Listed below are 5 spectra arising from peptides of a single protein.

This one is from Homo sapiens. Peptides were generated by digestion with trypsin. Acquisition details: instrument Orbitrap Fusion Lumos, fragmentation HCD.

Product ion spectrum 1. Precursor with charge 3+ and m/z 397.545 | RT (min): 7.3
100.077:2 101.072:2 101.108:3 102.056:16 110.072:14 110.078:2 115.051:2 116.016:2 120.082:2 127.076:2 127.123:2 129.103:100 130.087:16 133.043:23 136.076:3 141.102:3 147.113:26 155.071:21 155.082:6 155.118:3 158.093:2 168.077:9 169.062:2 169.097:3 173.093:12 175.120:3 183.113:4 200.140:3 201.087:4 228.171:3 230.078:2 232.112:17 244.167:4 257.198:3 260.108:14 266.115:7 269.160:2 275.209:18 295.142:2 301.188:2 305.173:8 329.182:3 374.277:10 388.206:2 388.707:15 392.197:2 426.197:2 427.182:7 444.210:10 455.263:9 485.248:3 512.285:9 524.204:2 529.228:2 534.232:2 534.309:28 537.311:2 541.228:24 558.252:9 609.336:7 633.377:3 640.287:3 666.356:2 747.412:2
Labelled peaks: 147.113 -> y1, 275.209 -> y2, 374.277 -> y3, 534.309 -> y4, 633.377 -> y5, 200.140 -> b2, 329.182 -> b3, 444.210 -> b4, 558.252 -> b5, 129.103 -> y1-H2O, 130.087 -> y1-NH3, 257.198 -> y2-H2O, 183.113 -> b2-NH3, 426.197 -> b4-H2O, 427.182 -> b4-NH3, 541.228 -> b5-NH3, 101.108 -> a1, 301.188 -> a3, 102.056 -> Imm-E, 133.043 -> Imm-C(cam)
Interpretation: KAEDNVC(cam)VKK
ID confidence: very strong, 99%

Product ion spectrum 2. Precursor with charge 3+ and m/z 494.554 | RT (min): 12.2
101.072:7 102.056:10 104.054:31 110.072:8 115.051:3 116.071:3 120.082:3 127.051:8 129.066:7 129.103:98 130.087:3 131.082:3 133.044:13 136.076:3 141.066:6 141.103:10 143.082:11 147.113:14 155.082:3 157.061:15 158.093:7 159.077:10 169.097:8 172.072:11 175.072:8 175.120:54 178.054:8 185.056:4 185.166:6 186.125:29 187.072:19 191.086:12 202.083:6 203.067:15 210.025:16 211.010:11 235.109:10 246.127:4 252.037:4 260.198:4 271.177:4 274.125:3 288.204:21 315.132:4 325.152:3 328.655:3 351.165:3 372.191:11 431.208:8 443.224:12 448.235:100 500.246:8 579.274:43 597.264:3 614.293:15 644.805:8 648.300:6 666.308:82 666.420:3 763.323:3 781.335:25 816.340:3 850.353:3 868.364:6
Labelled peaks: 175.120 -> y1, 288.204 -> y2, 448.235 -> y3, 579.274 -> y4, 666.308 -> y5, 781.335 -> y6, 868.364 -> y7, 186.125 -> b2, 372.191 -> b4, 443.224 -> b5, 500.246 -> b6, 614.293 -> b7, 351.165 -> b8++, 816.340 -> b9, 158.093 -> y1-NH3, 271.177 -> y2-NH3, 431.208 -> y3-NH3, 648.300 -> y5-H2O, 763.323 -> y6-H2O, 850.353 -> y7-H2O, 169.097 -> b2-NH3, 597.264 -> b7-NH3, 101.072 -> internal-AG-CO, 129.066 -> internal-AG, 159.077 -> internal-GE-CO, 172.072 -> internal-GN, 175.072 -> internal-SD-CO, 185.056 -> internal-SD-H2O, 187.072 -> internal-GE, 202.083 -> internal-NS, 203.067 -> internal-SD, 246.127 -> internal-C(cam)L-CO, 274.125 -> internal-C(cam)L, 315.132 -> internal-GEAG, 102.056 -> Imm-E, 104.054 -> Imm-M, 133.044 -> Imm-C(cam)
Interpretation: GKGEAGNSDSMC(cam)LR
ID confidence: very strong, 99%

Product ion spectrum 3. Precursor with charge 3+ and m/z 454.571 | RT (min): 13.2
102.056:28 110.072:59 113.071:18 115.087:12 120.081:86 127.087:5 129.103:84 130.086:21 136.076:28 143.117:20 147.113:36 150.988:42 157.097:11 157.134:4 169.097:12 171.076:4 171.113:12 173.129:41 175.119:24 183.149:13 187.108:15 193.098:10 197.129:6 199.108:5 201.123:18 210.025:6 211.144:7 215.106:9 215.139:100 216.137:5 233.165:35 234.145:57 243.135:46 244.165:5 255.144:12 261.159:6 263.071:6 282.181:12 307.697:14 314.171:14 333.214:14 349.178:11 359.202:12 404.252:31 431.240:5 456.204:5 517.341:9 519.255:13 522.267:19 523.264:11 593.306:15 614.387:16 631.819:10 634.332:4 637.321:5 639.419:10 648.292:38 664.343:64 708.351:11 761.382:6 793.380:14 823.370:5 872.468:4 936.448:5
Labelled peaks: 147.113 -> y1, 234.145 -> y2, 333.214 -> y3, 404.252 -> y4, 614.387 -> y6, 307.697 -> y6++, 872.468 -> y8, 631.819 -> y11++, 215.106 -> b2, 129.103 -> y1-H2O, 130.086 -> y1-NH3, 216.137 -> y2-H2O, 187.108 -> a2, 102.056 -> Imm-E
Interpretation: VDM(ox)KEEPLAVSK
ID confidence: very strong, 99%

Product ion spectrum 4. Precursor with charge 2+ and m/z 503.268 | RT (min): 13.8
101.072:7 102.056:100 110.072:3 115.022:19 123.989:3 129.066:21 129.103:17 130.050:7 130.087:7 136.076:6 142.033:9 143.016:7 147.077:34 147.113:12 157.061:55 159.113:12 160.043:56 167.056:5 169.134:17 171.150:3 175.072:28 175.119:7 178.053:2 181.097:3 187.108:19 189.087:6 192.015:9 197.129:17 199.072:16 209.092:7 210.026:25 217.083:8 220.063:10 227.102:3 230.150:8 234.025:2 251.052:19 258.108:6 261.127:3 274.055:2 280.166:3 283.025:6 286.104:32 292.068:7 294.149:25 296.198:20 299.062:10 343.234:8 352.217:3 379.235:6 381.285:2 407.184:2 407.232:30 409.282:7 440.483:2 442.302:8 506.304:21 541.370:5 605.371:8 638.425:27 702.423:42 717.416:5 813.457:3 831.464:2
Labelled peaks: 147.113 -> y1, 294.149 -> y2, 407.232 -> y3, 506.304 -> y4, 605.371 -> y5, 702.423 -> y6, 831.464 -> y7, 175.072 -> b2, 129.103 -> y1-H2O, 130.087 -> y1-NH3, 230.150 -> y2-CH4SO, 343.234 -> y3-CH4SO, 442.302 -> y4-CH4SO, 541.370 -> y5-CH4SO, 638.425 -> y6-CH4SO, 813.457 -> y7-H2O, 157.061 -> b2-H2O, 286.104 -> b3-H2O, 147.077 -> a2, 296.198 -> internal-PVV, 409.282 -> internal-PVVI, 102.056 -> Imm-E
Interpretation: SSEPVVIM(ox)K
ID confidence: very strong, 99%

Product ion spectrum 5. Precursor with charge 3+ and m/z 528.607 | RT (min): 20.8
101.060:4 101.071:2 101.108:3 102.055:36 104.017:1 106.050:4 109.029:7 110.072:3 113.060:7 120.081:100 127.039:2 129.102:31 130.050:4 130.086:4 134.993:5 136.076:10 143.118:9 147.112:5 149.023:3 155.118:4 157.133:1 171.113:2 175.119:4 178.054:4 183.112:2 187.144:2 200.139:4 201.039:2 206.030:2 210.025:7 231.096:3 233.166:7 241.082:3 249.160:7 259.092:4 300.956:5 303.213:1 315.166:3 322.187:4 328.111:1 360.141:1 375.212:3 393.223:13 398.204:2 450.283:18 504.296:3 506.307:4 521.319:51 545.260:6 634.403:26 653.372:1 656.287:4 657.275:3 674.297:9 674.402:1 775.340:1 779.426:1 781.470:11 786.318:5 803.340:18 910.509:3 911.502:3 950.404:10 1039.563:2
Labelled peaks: 147.112 -> y1, 303.213 -> y2, 450.283 -> y3, 521.319 -> y4, 634.403 -> y5, 781.470 -> y6, 910.509 -> y7, 1039.563 -> y8, 200.139 -> b2, 315.166 -> b3, 545.260 -> b5, 674.297 -> b6, 803.340 -> b7, 950.404 -> b8, 129.102 -> y1-H2O, 130.086 -> y1-NH3, 504.296 -> y4-NH3, 183.112 -> b2-NH3, 398.204 -> b4-H2O, 656.287 -> b6-H2O, 657.275 -> b6-NH3, 786.318 -> b7-NH3, 101.108 -> a1, 775.340 -> a7, 231.096 -> internal-TE, 241.082 -> internal-EE-H2O, 259.092 -> internal-EE, 360.141 -> internal-TEE, 375.212 -> internal-AFR, 102.055 -> Imm-E, 120.081 -> Imm-F
Interpretation: KADTEEEFLAFRK
ID confidence: very strong, 99%

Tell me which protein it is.
Proliferation marker protein Ki-67 (MKI67, P46013).